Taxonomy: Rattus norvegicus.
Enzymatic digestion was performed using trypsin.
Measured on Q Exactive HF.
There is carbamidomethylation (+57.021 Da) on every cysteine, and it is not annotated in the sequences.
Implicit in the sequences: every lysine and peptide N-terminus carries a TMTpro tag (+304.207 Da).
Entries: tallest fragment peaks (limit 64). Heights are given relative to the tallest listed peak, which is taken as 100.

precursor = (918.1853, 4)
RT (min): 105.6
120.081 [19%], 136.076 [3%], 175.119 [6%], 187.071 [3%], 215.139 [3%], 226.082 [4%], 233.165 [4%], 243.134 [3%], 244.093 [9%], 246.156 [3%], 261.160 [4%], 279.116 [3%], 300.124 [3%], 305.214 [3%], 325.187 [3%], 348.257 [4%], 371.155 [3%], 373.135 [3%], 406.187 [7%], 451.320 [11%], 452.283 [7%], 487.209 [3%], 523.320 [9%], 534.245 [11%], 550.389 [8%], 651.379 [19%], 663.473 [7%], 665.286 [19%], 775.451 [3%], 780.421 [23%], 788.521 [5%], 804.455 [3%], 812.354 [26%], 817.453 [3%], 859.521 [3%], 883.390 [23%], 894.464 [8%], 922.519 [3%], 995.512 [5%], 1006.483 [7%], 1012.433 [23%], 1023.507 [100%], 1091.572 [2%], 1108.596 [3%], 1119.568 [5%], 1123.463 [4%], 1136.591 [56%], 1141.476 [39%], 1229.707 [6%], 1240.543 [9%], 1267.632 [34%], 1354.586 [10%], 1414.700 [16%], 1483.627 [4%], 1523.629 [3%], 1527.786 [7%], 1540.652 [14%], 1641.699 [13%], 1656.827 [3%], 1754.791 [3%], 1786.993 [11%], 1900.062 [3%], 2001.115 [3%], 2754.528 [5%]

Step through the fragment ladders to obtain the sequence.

The precursor's neutral mass is 3668.712 Da, given m/z 918.1853 and charge 4+.

With water plus a proton (19.018) as the starting point, the y ladder from the C-terminus reads:
y1 175.119: +156.101 = R
y2 246.156: +71.037 = A
y3 406.187: +160.031 = C(+57.02)
y4 534.245: +128.058 = Q
y5 665.286: +131.041 = M
y6 812.354: +147.068 = F
y7 883.390: +71.036 = A
y8 1012.433: +129.043 = E
y9 1141.476: +129.043 = E
y10 1240.543: +99.067 = V
y11 1354.586: +114.043 = N
y12 1483.627: +129.041 = E
y13 1540.652: +57.025 = G
y14 1641.699: +101.047 = T
y15 1754.791: +113.092 = L/I
The gap from the last y ion to the whole peptide (MH+) is 1914.93, which corresponds to a stretch of undetermined residues

b ladder as read from the N-terminus, with a proton (1.007) as the base:
b1 452.283: +451.276 = F with the terminal +304.21
b2 523.320: +71.037 = A
b3 651.379: +128.059 = Q
b4 780.421: +129.042 = E
b5 894.464: +114.043 = N
b6 1023.507: +129.043 = E
b7 1136.591: +113.084 = L/I
b8 1267.632: +131.041 = M
b9 1414.700: +147.068 = F
b10 1527.786: +113.086 = L/I
b11 1656.827: +129.041 = E

From b 1656.827, y 1754.791 and the neutral mass: 259.11 = possibly C(+57.02) + V, or M + Q (order not shown)

Partial sequence: FAQENELMFLE(259.11 Da)LTGENVEEAFMQCAR. Any L could be I.

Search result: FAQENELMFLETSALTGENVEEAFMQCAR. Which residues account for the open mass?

- TSA: calculated 259.117, observed 259.11
Peptide mass: 3668.712 Da (calculated).

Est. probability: 99%
Marked peaks: F immonium 120.081; y1+ 175.119; internal GE 187.071; internal LT 215.139; internal EN-H2O 226.082; internal FL-CO 233.165; internal EL 243.134; internal EN 244.093; y2+ 246.156; internal FL 261.160; internal MF 279.116; cleaved tag 305.214; internal ENE 373.135; y3+ 406.187; b1+ 452.283; b2+ 523.320; y4+ 534.245; b3+ 651.379; y5+ 665.286; b4+ 780.421; y6+ 812.354; y7+ 883.390; b5+ 894.464; a6+ 995.512; b6-NH3+ 1006.483; y8+ 1012.433; b6+ 1023.507; a7+ 1108.596; b7-NH3+ 1119.568; y9-H2O+ 1123.463; b7+ 1136.591; y9+ 1141.476; y10+ 1240.543; b8+ 1267.632; y11+ 1354.586; b9+ 1414.700; y12+ 1483.627; y13-NH3+ 1523.629; b10+ 1527.786; y13+ 1540.652; y14+ 1641.699; b11+ 1656.827; y15+ 1754.791